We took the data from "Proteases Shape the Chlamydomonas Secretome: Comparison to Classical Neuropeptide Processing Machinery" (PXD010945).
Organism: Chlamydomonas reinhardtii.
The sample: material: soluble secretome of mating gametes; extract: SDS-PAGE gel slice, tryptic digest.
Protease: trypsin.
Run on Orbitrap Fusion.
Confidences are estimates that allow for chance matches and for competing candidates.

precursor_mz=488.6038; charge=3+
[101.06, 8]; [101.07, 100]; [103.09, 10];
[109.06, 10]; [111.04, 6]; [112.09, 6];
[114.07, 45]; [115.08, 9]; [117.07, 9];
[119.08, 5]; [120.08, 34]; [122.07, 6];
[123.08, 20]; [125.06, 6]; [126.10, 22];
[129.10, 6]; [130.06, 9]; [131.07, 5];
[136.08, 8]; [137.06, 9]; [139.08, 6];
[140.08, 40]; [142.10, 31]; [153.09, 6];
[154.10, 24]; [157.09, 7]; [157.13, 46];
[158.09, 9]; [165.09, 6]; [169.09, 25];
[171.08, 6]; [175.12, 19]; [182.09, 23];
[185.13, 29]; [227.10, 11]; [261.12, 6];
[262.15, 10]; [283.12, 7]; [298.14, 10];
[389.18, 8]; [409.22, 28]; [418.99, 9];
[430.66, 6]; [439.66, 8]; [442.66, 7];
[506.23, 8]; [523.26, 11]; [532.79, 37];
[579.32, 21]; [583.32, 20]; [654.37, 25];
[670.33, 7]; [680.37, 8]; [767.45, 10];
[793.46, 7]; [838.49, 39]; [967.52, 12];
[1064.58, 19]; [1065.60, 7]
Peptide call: IANTPEALAAHLSR (99%)
Modified residues: none | Formula: C63H106N20O20 | Precursor error: +0.2 ppm | Matched intensity: 34% | Protein match: glutamine--tRNA ligase (CHLRE_14g614900v5, A0A2K3CXL9) | Protein's organism: Chlamydomonas reinhardtii | Neutral mass: 1462.790 Da | Residues whose order the peaks leave open: I1-A2, N3-T4, A10-L12
Annotated peaks: 112.09 -> immonium R-NH3, 157.13 -> a2, 158.09 -> y1-NH3, 175.12 -> y1, 185.13 -> b2, 262.15 -> y2, 298.14 -> int(PEA), 409.22 -> int(AHLS), 532.79 -> y10^2+, 583.32 -> y5, 654.37 -> y6, 767.45 -> y7, 838.49 -> y8, 967.52 -> y9, 1064.58 -> y10